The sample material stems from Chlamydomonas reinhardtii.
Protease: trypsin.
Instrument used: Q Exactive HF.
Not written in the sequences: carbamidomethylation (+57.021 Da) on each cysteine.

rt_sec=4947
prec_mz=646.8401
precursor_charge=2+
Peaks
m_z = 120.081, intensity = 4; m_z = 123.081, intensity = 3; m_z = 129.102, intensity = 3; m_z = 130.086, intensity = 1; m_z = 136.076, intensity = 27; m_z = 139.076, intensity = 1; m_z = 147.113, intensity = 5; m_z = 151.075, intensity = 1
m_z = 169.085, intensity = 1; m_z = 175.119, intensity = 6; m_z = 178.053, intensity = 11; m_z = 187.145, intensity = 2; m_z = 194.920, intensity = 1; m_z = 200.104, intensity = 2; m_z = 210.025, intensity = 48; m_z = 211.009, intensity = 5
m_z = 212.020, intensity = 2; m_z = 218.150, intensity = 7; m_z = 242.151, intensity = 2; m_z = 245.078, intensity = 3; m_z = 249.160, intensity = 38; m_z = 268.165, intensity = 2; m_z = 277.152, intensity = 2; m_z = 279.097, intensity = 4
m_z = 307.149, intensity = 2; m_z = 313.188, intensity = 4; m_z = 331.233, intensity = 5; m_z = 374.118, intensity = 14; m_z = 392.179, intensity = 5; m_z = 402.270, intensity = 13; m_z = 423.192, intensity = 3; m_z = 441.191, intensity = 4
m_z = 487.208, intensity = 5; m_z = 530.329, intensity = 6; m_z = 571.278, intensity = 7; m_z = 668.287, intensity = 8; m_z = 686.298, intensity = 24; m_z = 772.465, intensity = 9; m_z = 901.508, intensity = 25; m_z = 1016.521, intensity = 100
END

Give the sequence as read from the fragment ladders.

In neutral form, the 2+ precursor at m/z 646.8401 has a mass of 1291.666 Da.

y ladder as read from the C-terminus, with water plus a proton (19.018) as the base:
y1 147.113: +128.095 = K
y2 218.150: +71.037 = A
y3 331.233: +113.083 = L/I
y4 402.270: +71.037 = A
y5 530.329: +128.059 = Q
y7 772.465: +242.136 = a gap that could be E + L/I, or K + N
y8 901.508: +129.043 = E
y9 1016.521: +115.013 = D
Step from the last y ion to MH+: 276.15 = a gap that could be L/I + Y

Reading the b ions from the N-terminus, with a proton (1.007) as the start:
b2 277.152: +276.145 = a gap that could be L/I + Y
b3 392.179: +115.027 = D

These steps get as far as {276.145}DE{242.136}QALAK, leaving the gaps open. Any L could be I.

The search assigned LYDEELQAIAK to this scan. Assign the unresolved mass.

276.145 = LY (calculated 276.147)
242.136 = EL (calculated 242.127)
Whole peptide: calculated 1291.666 Da, measured 1291.666.

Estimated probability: 99%
Labelled peaks: y1-H2O (129.10) | y1-NH3 (130.09) | imm. Y (136.08) | y1 (147.11) | internal-QA (200.10) | y2 (218.15) | internal-LQ (242.15) | internal-DE (245.08) | a2 (249.16) | b2 (277.15) | internal-YD (279.10) | internal-LQA (313.19) | y3 (331.23) | internal-DEE (374.12) | b3 (392.18) | y4 (402.27) | y5 (530.33) | y7 (772.47) | y8 (901.51) | y9 (1016.52)